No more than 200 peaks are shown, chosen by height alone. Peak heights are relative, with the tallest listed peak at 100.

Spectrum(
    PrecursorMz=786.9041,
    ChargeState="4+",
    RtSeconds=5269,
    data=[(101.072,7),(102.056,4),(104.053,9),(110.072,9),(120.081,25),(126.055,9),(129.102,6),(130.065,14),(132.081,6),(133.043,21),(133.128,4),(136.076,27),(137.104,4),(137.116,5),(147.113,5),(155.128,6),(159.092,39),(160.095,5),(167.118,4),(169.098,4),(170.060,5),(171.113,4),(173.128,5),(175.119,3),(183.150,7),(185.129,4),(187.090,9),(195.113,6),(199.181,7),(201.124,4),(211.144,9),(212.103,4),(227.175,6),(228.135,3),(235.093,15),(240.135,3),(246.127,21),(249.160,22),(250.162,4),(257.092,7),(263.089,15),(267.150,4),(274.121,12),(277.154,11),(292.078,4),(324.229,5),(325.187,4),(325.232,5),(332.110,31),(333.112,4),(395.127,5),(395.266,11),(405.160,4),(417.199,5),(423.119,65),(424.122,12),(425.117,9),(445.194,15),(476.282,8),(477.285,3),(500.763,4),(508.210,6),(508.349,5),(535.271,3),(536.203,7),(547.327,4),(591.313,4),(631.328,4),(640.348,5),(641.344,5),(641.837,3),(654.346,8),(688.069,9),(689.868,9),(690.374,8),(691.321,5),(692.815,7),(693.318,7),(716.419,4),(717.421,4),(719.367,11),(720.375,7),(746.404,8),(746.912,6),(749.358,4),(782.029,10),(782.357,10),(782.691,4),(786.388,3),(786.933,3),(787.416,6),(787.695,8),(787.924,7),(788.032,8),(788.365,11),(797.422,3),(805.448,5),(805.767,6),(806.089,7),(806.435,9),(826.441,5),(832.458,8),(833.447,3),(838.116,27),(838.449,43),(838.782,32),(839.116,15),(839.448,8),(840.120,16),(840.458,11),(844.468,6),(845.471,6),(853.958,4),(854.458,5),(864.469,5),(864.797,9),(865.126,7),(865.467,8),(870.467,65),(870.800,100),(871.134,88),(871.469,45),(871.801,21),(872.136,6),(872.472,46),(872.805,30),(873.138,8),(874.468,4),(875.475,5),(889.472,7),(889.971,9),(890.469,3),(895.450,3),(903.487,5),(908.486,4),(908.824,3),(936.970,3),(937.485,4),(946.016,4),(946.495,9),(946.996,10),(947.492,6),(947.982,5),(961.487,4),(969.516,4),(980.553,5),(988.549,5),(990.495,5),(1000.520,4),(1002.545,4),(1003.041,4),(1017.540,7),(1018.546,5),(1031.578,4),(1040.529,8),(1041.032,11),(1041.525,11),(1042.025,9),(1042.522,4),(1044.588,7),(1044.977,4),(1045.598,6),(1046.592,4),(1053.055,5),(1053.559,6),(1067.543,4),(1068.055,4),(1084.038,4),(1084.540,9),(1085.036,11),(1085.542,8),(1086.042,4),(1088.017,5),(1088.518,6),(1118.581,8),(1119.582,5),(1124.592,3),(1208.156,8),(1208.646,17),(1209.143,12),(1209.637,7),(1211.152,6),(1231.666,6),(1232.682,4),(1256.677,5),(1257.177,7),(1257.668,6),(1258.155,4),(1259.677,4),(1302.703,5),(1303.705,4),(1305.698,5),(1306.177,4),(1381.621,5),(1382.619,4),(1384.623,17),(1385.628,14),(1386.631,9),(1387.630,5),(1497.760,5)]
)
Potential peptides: {"MMC(cam)IPPPNVTGSLHLGHALTNAIQDSLTR": "99%"}
Mods: carbamidomethylation on C3; Calculated monoisotopic mass: 3143.5678 Da; Matched intensity: 40%; Source protein: Valine--tRNA ligase (VARS1, P26640); Protein positions: 338-366; Species: Homo sapiens; Measured neutral mass: 3143.587 Da; Stretches of unproven order: P7-V9, G11-H14, L15-H17, S26-T28
Assignments:
mz,ion
101.072,imm(Q)
104.053,imm(M)
110.072,imm(H)
133.043,imm(C(cam))
175.119,y1
235.093,a2
263.089,b2
395.127,a3
405.160,internal MC(cam)I
417.199,internal DSLT
423.119,b3
424.122,b3 iso1
476.282,y4
477.285,y4 iso1
500.763,y9-NH3++
508.210,a4
536.203,b4
591.313,y5
719.367,y6
720.375,y6 iso1
805.448,y15++
805.767,y23+++
832.458,y7
838.116,y24+++
838.449,y24+++ iso1
838.782,y24+++ iso2
839.116,y24+++ iso3
870.467,y25+++
870.800,y25+++ iso1
871.134,y25+++ iso2
871.469,y25+++ iso3
903.487,y8
1000.520,y9-NH3
1002.545,y19++
1003.041,y19++ iso1
1017.540,y9
1018.546,y9 iso1
1053.055,y20++
1053.559,y20++ iso1
1118.581,y10
1119.582,y10 iso1
1208.156,y23++
1231.666,y11
1256.677,y24++
1257.177,y24++ iso1
1257.668,y24++ iso2
1302.703,y12
1303.705,y12 iso1
1381.621,b13-NH3
1382.619,b13-NH3 iso1

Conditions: Organism(s): Homo sapiens. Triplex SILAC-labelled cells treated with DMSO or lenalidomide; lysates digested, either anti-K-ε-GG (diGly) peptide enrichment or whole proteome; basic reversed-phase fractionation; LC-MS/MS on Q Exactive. Experimental condition: extract: whole proteome; method: triplex SILAC (light/medium/heavy), basic reversed-phase fractionation, Q Exactive; silac mix: light DMSO, medium lenalidomide 1 uM, heavy lenalidomide 10 uM; fraction: 11. Peptides were fragmented with HCD.